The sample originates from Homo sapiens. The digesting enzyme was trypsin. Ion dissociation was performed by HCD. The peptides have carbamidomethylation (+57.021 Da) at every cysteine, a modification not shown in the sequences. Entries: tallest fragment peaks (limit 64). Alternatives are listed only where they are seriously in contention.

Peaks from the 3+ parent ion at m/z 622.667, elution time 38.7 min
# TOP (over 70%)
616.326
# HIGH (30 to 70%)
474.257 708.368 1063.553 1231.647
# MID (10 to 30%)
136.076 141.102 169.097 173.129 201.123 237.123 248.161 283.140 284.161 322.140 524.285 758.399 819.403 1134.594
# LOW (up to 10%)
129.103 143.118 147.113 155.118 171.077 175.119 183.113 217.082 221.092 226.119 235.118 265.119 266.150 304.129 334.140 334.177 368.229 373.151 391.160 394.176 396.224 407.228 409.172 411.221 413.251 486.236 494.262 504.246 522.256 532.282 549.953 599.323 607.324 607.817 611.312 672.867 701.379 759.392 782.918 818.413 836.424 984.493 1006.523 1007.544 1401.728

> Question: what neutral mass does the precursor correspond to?
Result 1864.979 Da; calc: (m/z − 1.00728) × 3.

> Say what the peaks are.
{"147.113": "y(1)", "248.161": "y(2)", "474.257": "y(4)", "611.312": "y(5)", "708.368": "y(6)", "836.424": "y(7)", "1006.523": "y(9)", "1063.553": "y(10)", "532.282": "y(10)^2+", "1134.594": "y(11)", "1231.647": "y(12)", "616.326": "y(12)^2+", "672.867": "y(13)^2+", "701.379": "y(14)^2+", "782.918": "y(15)^2+", "201.123": "b(2)", "522.256": "b(5)", "129.103": "y(1)-H2O", "818.413": "y(7)-H2O", "819.403": "y(7)-NH3", "607.324": "y(12)-H2O^2+", "607.817": "y(12)-NH3^2+", "183.113": "b(2)-H2O", "284.161": "b(3)-H2O", "504.246": "b(5)-H2O", "173.129": "a(2)", "494.262": "a(5)", "141.102": "int PA-CO", "169.097": "int PA", "221.092": "int YG", "226.119": "int QP", "235.118": "int PH", "237.123": "int TY-CO", "265.119": "int TY", "283.140": "int PAGG", "304.129": "int TYG-H2O", "322.140": "int TYG", "334.177": "int YGL", "396.224": "int GIQP", "409.172": "int STYG", "524.285": "int PAGGIQ", "136.076": "imm. Y"}

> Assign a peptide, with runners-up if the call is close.
ISTYGLPAGGIQPHPQ(+0.98)TK, 99%

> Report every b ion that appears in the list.
b2 and b5.